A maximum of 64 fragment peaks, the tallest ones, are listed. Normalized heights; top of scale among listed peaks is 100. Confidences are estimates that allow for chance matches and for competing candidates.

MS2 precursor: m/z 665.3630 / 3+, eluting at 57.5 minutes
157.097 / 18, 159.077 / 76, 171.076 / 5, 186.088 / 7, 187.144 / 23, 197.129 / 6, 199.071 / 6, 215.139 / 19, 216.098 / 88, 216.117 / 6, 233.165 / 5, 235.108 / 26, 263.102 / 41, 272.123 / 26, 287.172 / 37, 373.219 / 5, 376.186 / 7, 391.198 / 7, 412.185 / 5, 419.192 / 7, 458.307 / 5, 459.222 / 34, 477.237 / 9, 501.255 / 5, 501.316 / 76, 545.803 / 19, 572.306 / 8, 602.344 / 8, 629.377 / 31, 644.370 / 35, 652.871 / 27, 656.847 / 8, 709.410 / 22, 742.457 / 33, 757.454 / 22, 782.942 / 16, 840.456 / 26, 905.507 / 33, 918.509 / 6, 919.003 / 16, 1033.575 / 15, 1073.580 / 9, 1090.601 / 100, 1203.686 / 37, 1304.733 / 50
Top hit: SAGVDFITIGQYLQPTRK (high)
Monoisotopic mass: 1993.0633 Da; Share of listed intensity explained: 81%; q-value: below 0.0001; Source protein: Lipoyl synthase (lipA, B8GW82); Residues: 249-266; Organism: Caulobacter vibrioides; Order not fixed by the main ion series: S1-A2, P15-K18
Marked peaks: 157.097 = GV internal | 159.077 = b(2) | 186.088 = GQ internal | 187.144 = IT-CO internal | 197.129 = IT-H2O internal | 215.139 = IT internal | 216.098 = b(3) | 235.108 = DF-CO internal | 263.102 = DF internal | 272.123 = GVD internal | 376.186 = DFI internal | 412.185 = b(5)-H2O | 419.192 = GVDF internal | 477.237 = DFIT internal | 501.316 = y(4) | 545.803 = y(9)++ | 602.344 = y(10)++ | 629.377 = y(5) | 652.871 = y(11)++ | 709.410 = y(12)++ | 742.457 = y(6) | 782.942 = y(13)++ | 840.456 = y(14)++ | 905.507 = y(7) | 918.509 = y(16)++ | 1033.575 = y(8) | 1073.580 = y(9)-NH3 | 1090.601 = y(9) | 1203.686 = y(10) | 1304.733 = y(11)

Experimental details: The origin of the sample is Caulobacter vibrioides. The study maps protein interaction partners of the cell-division regulator DipM and its autolysin targets in Caulobacter crescentus by crosslinking co-immunoprecipitation and mass spectrometry. These runs belong to the SdpA-FLAG bait experiment, in which the FLAG-tagged lytic transglycosylase SdpA is compared with an untagged SdpA control strain. The sample: strain: NA1000 derivative; material: cells; extract: anti-FLAG co-immunoprecipitation after formaldehyde crosslinking. Proteins were proteolysed with trypsin. Acquisition details: instrument Q Exactive Plus, fragmentation HCD.